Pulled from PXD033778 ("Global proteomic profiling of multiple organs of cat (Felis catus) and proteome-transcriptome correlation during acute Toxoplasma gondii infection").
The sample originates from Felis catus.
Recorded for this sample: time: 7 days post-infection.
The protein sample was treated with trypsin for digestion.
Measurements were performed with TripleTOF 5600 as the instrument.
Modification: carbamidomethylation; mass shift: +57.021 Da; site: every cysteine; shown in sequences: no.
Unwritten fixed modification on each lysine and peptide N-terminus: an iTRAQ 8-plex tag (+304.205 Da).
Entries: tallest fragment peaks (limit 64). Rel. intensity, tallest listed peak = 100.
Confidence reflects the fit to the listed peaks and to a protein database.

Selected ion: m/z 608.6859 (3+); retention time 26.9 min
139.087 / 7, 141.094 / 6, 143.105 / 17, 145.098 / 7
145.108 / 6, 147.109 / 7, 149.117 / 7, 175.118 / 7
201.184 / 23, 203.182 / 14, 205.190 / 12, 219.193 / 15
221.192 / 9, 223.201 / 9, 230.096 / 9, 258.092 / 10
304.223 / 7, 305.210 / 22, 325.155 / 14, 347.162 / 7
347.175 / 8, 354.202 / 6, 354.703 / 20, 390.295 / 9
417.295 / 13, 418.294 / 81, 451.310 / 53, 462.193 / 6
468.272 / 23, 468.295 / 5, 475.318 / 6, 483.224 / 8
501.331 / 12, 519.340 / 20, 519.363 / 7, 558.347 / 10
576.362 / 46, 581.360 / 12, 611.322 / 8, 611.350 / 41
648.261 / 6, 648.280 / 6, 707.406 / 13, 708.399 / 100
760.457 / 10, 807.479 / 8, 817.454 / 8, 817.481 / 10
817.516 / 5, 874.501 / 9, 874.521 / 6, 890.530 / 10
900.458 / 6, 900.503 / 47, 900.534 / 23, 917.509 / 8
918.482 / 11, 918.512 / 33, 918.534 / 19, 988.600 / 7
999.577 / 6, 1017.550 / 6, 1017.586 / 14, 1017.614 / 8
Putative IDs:
  ITGPSGTVVPCK	firm
Formula: C66[13C]14H138N20[15N]2O23S
Calculated monoisotopic mass: 1823.0436 Da
Error: -4.2 ppm
Matched intensity: 57%
Protein's organism: Felis catus
Precursor neutral mass: 1823.036 Da
Order not shown by the fragments: P4-S5
Fragment annotation:
y1 451.31
y2 611.35
y3 708.40
y3²⁺ 354.70
y4 807.48
b1 418.29
b2 519.34
b3 576.36
b5 760.46
b6 817.48
b7 918.51
b8 1017.59
b2-H2O 501.33
b3-H2O 558.35
b7-H2O 900.50
b8-H2O 999.58
a1 390.30
int PC-CO 230.10
int PC 258.09
cleaved tag 305.21